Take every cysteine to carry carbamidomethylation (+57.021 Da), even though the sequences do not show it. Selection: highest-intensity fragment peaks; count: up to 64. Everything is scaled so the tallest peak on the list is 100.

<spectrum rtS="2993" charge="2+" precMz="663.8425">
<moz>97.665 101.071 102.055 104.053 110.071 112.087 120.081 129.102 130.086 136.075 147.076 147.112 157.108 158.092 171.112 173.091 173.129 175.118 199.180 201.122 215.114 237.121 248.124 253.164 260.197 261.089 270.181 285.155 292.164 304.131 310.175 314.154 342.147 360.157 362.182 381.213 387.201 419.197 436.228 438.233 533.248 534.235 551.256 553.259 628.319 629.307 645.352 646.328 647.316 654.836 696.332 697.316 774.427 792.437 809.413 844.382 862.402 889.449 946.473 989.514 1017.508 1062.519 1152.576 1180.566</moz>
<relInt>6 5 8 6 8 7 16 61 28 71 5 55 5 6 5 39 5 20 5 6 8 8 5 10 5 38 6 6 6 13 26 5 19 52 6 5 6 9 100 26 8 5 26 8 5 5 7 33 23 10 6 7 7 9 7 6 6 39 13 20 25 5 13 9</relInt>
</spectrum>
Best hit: IRNVFGSN[+0.9840]GAYK
Posterior probability: 99%
Calculated monoisotopic mass: 1325.6728 Da
Matched intensity: 45%
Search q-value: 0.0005
Measured neutral mass: 1325.670 Da
Fragment assignments: 112.087: Imm-R-NH3 | 120.081: Imm-F | 129.102: y1-H2O+ | 130.086: y1-NH3+ | 136.075: Imm-Y | 147.112: y1+ | 253.164: b2-NH3+ | 292.164: y2-H2O+ | 310.175: y2+ | 381.213: y3+ | 438.233: y4+ | 553.259: y5+ | 654.836: precursor-H2O++ | 697.316: y7+ | 774.427: b7+ | 844.382: y8+ | 889.449: b8+ | 946.473: b9+ | 989.514: a10+ | 1017.508: b10+ | 1152.576: a11+ | 1180.566: b11+

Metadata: Digestion of the proteins employed trypsin. Mass spectrometer: Q Exactive Plus. Fragmentation method: HCD.